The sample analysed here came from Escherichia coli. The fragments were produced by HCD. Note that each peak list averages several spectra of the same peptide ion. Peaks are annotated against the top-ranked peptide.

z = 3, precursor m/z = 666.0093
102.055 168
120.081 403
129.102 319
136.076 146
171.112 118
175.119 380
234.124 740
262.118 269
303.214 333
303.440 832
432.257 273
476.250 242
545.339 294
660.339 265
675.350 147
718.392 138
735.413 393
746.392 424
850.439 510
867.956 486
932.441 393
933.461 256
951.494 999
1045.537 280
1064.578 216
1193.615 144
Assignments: 951.494 -> y7; 234.124 -> a2; 850.439 -> y6; 867.956 -> y14++; 746.392 -> y12++; 120.081 -> imm F; 932.441 -> b8; 735.413 -> y5; 175.119 -> y1; 303.214 -> y2; 545.339 -> y4; 1045.537 -> b9; 432.257 -> y3; 262.118 -> b2; 660.339 -> prec-NH3+++; 476.250 -> y7++; 1064.578 -> y8; 102.055 -> imm E; 675.350 -> b6; 1193.615 -> y9; 718.392 -> y5-NH3; 171.112 -> internal-GL
Ranked matches: {"NFDKGLQEITDW[+3.9949]IEKR": "99%"}
Theoretical neutral mass: 1995.0062 Da | Intensity explained: 83% | Bonds covered: 12 of 15 | Source protein: Esterase FrsA (frsA, P04335) | Order not fixed by the main ion series: N1-F2, D3-K4, G5-L6